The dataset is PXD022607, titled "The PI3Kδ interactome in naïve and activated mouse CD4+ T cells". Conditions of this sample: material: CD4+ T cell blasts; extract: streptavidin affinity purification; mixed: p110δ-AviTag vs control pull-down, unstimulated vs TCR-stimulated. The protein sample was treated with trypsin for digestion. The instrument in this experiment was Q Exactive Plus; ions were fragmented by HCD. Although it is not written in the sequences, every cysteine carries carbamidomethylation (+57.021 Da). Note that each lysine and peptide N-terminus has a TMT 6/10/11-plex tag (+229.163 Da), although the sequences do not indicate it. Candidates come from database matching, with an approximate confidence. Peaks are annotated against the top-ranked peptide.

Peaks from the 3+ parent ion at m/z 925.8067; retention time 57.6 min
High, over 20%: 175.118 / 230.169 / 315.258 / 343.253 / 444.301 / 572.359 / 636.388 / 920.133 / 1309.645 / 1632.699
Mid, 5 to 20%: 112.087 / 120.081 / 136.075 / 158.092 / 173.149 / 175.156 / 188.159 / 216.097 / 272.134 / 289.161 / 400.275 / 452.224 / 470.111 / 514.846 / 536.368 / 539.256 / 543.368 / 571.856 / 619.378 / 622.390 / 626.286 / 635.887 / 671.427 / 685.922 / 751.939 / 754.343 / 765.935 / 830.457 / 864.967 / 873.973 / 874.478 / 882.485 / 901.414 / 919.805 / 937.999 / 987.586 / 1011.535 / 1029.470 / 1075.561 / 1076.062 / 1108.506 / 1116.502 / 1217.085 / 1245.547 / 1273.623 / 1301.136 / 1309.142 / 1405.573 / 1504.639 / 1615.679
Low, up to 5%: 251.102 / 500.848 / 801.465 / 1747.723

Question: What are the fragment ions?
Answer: 112.09 R-NH3 immonium; 120.08 F immonium; 136.08 Y immonium; 158.09 y1-NH3; 175.12 y1; 216.10 internal SQ; 230.17 cleaved tag; 251.10 internal SY; 272.13 y2-NH3; 289.16 y2; 315.26 a1; 343.25 b1; 444.30 b2; 452.22 y3; 514.85 b5 2+; 539.26 y4; 543.37 b3; 572.36 b6 2+; 626.29 y5; 636.39 b7 2+; 671.43 b4; 685.92 b8 2+; 754.34 y6; 765.94 b9 2+; 830.46 b10 2+; 864.97 b11-H2O 2+; 873.97 b11 2+; 874.48 b11 2+ isotope; 901.41 y7; 919.81 prec-H2O 3+; 920.13 prec-NH3 3+; 938.00 b12 2+; 1011.54 b13 2+; 1029.47 y8; 1075.56 b14 2+; 1076.06 b14 2+ isotope; 1108.51 y16-NH3 2+; 1116.50 y9; 1217.09 y18 2+; 1245.55 y10; 1405.57 y11; 1504.64 y12; 1615.68 y13-NH3; 1632.70 y13; 1747.72 y14

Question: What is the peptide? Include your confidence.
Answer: LTVQKDQVCESQFQSSYNR - very strong, 99%

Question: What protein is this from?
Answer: Granzyme C (Gzmc, P08882), residues 166 to 184.

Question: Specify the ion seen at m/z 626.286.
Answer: Peak at m/z 626.286, assigned y5: the last 5 residues (SSYNR), charge 1+.

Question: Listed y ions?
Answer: y1, y2, y3, y4, y5, y6, y7, y8, y9, y10, y11, y12, y13, y14 and y18.